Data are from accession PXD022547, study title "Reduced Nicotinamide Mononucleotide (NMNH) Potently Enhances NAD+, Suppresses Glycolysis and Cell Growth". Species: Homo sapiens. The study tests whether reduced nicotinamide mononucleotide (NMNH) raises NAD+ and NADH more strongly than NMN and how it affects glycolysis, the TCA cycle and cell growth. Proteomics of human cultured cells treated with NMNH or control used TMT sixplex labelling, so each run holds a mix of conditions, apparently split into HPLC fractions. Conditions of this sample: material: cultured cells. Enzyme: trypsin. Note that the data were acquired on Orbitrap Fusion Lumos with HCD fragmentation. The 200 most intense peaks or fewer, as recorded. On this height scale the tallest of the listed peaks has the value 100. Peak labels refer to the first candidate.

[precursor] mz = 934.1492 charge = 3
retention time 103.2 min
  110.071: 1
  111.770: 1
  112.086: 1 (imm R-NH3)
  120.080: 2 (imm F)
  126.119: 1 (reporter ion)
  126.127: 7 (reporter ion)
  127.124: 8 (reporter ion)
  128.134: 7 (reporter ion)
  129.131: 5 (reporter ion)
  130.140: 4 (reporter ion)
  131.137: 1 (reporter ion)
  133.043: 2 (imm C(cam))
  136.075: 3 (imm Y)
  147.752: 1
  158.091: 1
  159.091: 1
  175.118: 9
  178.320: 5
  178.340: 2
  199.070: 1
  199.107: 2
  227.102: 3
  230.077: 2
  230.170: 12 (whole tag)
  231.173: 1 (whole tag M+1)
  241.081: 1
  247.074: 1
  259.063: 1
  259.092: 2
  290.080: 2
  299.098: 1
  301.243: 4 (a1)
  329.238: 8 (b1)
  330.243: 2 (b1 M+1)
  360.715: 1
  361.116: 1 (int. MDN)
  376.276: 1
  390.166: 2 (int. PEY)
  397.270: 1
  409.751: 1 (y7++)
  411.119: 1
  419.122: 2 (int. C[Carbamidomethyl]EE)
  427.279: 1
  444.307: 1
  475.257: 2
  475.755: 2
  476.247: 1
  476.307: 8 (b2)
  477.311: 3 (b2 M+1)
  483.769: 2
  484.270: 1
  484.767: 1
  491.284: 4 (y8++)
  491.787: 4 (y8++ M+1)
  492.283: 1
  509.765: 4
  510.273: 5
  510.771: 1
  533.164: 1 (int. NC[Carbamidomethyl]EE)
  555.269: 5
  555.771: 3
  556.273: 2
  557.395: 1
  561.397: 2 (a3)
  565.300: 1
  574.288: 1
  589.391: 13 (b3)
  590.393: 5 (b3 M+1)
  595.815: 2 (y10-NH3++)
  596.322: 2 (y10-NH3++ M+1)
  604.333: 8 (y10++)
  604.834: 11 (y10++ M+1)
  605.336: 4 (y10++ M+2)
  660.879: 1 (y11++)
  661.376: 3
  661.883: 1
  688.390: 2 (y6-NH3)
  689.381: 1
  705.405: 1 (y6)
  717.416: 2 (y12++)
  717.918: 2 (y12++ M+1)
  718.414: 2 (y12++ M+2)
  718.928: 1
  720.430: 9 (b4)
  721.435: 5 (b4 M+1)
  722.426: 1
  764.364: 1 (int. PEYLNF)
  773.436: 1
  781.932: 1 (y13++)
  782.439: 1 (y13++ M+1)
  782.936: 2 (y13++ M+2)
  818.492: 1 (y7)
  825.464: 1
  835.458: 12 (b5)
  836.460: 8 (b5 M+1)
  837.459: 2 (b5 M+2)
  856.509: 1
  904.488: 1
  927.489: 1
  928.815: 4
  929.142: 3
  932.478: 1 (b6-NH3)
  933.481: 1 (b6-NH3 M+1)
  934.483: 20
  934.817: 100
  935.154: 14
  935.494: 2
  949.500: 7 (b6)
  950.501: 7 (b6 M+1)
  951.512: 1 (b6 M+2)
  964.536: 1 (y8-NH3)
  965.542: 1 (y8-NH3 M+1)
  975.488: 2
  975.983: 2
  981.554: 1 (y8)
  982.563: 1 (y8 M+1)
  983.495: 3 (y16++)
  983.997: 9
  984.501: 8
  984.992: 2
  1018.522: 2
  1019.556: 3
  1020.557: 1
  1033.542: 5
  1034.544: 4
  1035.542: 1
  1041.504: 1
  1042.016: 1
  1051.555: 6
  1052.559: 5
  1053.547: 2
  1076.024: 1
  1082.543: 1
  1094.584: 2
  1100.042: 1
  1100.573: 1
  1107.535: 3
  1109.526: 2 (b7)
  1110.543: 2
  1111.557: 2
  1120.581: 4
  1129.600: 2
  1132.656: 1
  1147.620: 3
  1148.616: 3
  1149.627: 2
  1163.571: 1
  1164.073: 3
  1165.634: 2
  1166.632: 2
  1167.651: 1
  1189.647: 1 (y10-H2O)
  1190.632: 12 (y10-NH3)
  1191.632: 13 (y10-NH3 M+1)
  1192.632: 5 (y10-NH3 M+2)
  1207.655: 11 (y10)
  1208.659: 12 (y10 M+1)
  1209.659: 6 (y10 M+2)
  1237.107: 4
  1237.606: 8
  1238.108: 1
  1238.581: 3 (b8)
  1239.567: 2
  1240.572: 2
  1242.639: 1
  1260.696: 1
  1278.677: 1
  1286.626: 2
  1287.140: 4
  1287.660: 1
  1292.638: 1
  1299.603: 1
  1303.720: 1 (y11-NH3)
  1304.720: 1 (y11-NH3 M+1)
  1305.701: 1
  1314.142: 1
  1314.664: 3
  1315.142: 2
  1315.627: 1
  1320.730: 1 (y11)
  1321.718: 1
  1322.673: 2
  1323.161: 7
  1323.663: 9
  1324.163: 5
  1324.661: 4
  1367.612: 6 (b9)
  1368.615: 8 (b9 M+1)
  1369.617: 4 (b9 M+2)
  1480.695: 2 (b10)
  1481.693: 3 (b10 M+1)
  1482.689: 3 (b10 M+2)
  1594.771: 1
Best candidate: [TMT6plex]-VFIMDNC[Carbamidomethyl]EELIPEYLNFIRGV 99%
Modified residues: a TMT 6/10/11-plex tag on the N-terminus and carbamidomethylation on C7 | Chemical formula: C125[13C]4H199N28[15N]O36S2 | Calculated mass: 2799.4179 Da | Precursor mass error: +2.8 ppm | Bond coverage: 14 of 20 | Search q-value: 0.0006 | Source protein: Heat shock protein HSP 90-alpha (HSP90AA1, P07900) | Residues: 368-388 | Measured neutral mass: 2799.426 Da | Cleavage: one end was not made by the enzyme